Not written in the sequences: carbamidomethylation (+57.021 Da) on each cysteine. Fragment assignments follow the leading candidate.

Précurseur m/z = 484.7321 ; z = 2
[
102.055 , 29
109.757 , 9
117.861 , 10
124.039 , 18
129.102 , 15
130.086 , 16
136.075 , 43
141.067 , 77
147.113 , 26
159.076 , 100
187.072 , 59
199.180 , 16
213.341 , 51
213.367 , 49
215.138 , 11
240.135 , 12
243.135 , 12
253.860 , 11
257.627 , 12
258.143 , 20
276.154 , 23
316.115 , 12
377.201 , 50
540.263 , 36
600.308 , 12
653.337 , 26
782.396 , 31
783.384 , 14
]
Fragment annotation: 147.11 = y(1) +K, 276.15 = y(2) +E, 377.20 = y(3) +T, 540.26 = y(4) +Y, 782.40 = y(6) +EL, 187.07 = b(2) +GE, 316.12 = b(3) +E, 129.10 = y(1)-H2O, 130.09 = y(1)-NH3, 258.14 = y(2)-H2O, 159.08 = a(2), 215.14 = internal-EL-CO, 243.14 = internal-EL, 102.06 = immonium E, 136.08 = immonium Y
Ranking:
* GEELYTEK, 0.99
Formula: C42H65N9O17 | Error: -0.2 ppm | Cleavages seen: 6 of 7 | From protein: F420-dependent glucose-6-phosphate dehydrogenase (fgd1, P9WNE1) | Taxon: Mycobacterium tuberculosis

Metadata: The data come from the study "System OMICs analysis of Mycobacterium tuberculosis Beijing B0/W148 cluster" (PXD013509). The sample is from Mycobacterium tuberculosis. Sample details: material: cells; medium: Middlebrook 7H9 with OADC; extract: whole-cell lysate, in-gel trypsin digest. The protease used was trypsin. Data acquired on Q Exactive.